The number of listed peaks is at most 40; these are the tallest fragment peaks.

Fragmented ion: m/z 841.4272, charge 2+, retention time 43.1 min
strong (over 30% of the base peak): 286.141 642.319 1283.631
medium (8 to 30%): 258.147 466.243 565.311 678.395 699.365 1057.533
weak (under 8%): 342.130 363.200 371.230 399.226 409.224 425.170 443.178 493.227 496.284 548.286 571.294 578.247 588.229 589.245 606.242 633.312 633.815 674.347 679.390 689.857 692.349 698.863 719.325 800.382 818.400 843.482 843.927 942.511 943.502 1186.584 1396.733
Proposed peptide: DGLLPEDTYIVGYAR
Estimated confidence: 99%
Lower-ranked matches: none close
PTMs: none
Error: +2.3 ppm
Intensity explained: 93%
Bonds covered: 9 of 14
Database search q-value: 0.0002
Observed mass: 1680.840 Da
Order not shown by the fragments: D1-L3, T8-Y9, Y13-R15
Fragment assignments: {"y3": 409.224, "y4": 466.243, "y5": 565.311, "y6": 678.395, "y8": 942.511, "y9": 1057.533, "y10": 1186.584, "y11": 1283.631, "y11(2+)": 642.319, "y12": 1396.733, "y12(2+)": 698.863, "b3": 286.141, "b4": 399.226, "b5": 496.284, "y5-NH3": 548.286, "y11-H2O(2+)": 633.312, "y11-NH3(2+)": 633.815, "y12-H2O(2+)": 689.857, "a3": 258.147, "a4": 371.230, "internal PED": 342.130, "internal PEDT": 443.178, "internal PEDTY": 606.242, "internal PEDTYI": 719.325, "y12(2+) 13C": 699.365}

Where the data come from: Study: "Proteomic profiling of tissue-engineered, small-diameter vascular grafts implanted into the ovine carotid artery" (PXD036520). This one is from Ovis aries. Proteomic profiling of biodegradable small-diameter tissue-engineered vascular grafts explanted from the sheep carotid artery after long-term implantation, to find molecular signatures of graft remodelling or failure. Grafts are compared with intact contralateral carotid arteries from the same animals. Protein digestion was performed with trypsin. Which instrument? timsTOF Pro.